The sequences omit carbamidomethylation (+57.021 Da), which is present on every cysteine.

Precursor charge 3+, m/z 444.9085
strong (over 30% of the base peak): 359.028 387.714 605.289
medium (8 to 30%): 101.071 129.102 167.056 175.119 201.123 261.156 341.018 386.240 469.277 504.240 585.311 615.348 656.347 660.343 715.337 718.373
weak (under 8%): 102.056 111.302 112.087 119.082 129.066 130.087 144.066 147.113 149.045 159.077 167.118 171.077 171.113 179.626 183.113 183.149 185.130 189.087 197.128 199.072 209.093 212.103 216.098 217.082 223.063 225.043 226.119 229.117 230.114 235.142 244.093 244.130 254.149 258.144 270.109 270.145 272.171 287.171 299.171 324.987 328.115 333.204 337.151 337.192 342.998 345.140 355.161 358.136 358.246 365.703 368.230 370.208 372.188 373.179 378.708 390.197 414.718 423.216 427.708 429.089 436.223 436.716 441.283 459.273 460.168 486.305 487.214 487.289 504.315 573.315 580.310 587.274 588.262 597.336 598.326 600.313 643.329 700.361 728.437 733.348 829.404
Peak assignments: 147.113 -> y1 +K, 261.156 -> y2 +N, 390.197 -> y3 +E, 504.240 -> y4 +N, 605.289 -> y5 +T, 718.373 -> y6 +I, 287.171 -> b3 +KSA, 386.240 -> b4 +V, 487.289 -> b5 +T, 615.348 -> b6 +Q, 728.437 -> b7 +I, 129.102 -> y1-H2O, 130.087 -> y1-NH3, 244.130 -> y2-NH3, 372.188 -> y3-H2O, 487.214 -> y4-NH3, 587.274 -> y5-H2O, 588.262 -> y5-NH3, 700.361 -> y6-H2O, 829.404 -> y7-NH3, 414.718 -> y7-H2O^2+, 270.145 -> b3-NH3, 368.230 -> b4-H2O, 469.277 -> b5-H2O, 235.142 -> b5-H2O^2+, 597.336 -> b6-H2O, 598.326 -> b6-NH3, 299.171 -> b6-H2O^2+, 358.246 -> a4, 258.144 -> internal-SAV, 345.140 -> internal-TNE, 358.136 -> internal-NEN, 101.071 -> imm. Q, 102.056 -> imm. E
First choice: KSAVTQITNENK (secure, 99%)
Calculated monoisotopic mass: 1331.7045 Da
Explained intensity: 37%
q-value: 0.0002
From protein: Prolyl oligopeptidase family protein (PBR_2222, D8DWZ4)
Protein positions: 412-423
Observed mass: 1331.704 Da

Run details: Species of origin: Segatella baroniae B14. Sample details: strain: B14; material: cells; medium: M2-B. The proteins were cleaved with trypsin. Instrument: Q Exactive HF; fragmentation: HCD.